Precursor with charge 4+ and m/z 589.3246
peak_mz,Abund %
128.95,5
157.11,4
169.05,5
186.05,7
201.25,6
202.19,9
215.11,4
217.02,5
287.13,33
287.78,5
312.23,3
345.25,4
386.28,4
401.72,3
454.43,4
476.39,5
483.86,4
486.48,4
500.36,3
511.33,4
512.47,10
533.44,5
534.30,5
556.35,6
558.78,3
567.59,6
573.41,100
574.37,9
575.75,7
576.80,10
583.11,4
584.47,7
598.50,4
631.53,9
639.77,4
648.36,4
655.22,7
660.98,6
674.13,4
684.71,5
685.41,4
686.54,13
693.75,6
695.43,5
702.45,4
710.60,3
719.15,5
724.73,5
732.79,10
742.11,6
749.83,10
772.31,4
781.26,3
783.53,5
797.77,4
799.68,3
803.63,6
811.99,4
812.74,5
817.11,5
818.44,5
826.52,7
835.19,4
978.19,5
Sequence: GQTISEDLGIKLENVALPMLGR, 0.90
PTMs: none; Elemental formula: C102H176N28O33S; Calculated mass: 2353.2675 Da; Error: +0.7 ppm; Matched intensity: 40%; Backbone bonds with an ion: 8 of 21; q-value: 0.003; Neutral mass: 2353.269 Da
Fragment assignments:
573.41 y5
287.13 b3
686.54 y6
749.83 b14++
574.37 y5 iso1
186.05 b2
978.19 y18++
476.39 y4
345.25 y3

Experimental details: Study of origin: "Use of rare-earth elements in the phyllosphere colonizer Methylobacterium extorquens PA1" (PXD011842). Sample species: Methylorubrum extorquens PA1. Digestion enzyme: trypsin. Which instrument and fragmentation? Orbitrap Fusion and HCD. MS2 resolution: low (0.5 m/z tolerance).